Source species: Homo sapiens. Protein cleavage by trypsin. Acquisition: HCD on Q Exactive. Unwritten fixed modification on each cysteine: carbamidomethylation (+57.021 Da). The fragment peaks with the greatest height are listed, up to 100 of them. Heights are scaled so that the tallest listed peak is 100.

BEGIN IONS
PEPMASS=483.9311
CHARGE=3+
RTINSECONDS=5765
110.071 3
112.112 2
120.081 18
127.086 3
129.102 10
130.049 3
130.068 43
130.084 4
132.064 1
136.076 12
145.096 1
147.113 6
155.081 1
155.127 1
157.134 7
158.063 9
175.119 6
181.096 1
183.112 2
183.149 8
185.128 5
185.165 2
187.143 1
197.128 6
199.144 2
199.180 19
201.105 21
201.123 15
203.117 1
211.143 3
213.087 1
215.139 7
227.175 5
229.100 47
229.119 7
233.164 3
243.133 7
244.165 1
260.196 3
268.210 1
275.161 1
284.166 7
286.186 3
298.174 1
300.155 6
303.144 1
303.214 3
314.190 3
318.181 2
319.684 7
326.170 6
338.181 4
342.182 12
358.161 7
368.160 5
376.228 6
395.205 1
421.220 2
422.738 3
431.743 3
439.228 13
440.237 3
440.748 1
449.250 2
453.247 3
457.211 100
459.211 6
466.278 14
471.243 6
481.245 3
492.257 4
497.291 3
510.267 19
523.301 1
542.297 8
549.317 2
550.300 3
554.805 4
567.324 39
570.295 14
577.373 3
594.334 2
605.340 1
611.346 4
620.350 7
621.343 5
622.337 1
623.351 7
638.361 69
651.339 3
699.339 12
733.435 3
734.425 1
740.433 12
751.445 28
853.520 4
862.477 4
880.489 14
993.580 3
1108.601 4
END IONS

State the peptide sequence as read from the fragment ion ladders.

The precursor, m/z 483.9311 with charge state 3+, has neutral mass 1448.771 Da.

From a start of water plus a proton (19.018), the y ions read from the C-terminal end:
y1 147.113: +128.095 = K
y2 303.214: +156.101 = R
y3 466.278: +163.064 = Y
y4 567.324: +101.046 = T
y5 638.361: +71.037 = A
y6 751.445: +113.084 = L/I
y7 880.489: +129.044 = E
y8 993.580: +113.091 = L/I
y9 1108.601: +115.021 = D
What remains between the final y ion and the whole peptide (MH+)? 341.18 = an open gap

b ladder, starting at 1.007 for a proton, read from the N-terminus:
b1 158.063: +157.056 = M with the terminal +26.02
b2 229.100: +71.037 = A
b3 342.182: +113.082 = L/I
b4 457.211: +115.029 = D
b5 570.295: +113.084 = L/I
b6 699.339: +129.044 = E

Calculated mass 1448.770 Da; matched peptide [Delta:H(2)C(2)]-MALDIEIATYRK. Telling L from I takes more than these masses.

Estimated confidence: 90%
Explained peaks: 129.10 y1-18 | 130.07 a1 | 130.08 y1-17 | 136.08 imm Y | 147.11 y1 | 157.13 internal AL-28 | 158.06 b1 | 185.13 internal AL | 201.11 a2 | 201.12 internal LD-28 | 215.14 internal IE-28 | 229.10 b2 | 229.12 internal LD | 243.13 internal IE | 275.16 y4-18^2+ | 284.17 y4^2+ | 286.19 y2-17 | 300.16 internal ALD | 303.21 y2 | 314.19 a3 | 319.68 y5^2+ | 342.18 b3 | 358.16 internal DIE | 376.23 y6^2+ | 421.22 internal TYR | 431.74 y7-18^2+ | 440.75 y7^2+ | 449.25 y3-17 | 457.21 b4 | 466.28 y3 | 471.24 internal LDIE | 492.26 internal ATYR | 497.29 y8^2+ | 542.30 a5 | 549.32 y4-18 | 550.30 y4-17 | 554.81 y9^2+ | 567.32 y4 | 570.30 b5 | 611.35 y10^2+ | 620.35 y5-18 | 638.36 y5 | 699.34 b6 | 733.44 y6-18 | 734.43 y6-17 | 751.45 y6 | 862.48 y7-18 | 880.49 y7 | 993.58 y8 | 1108.60 y9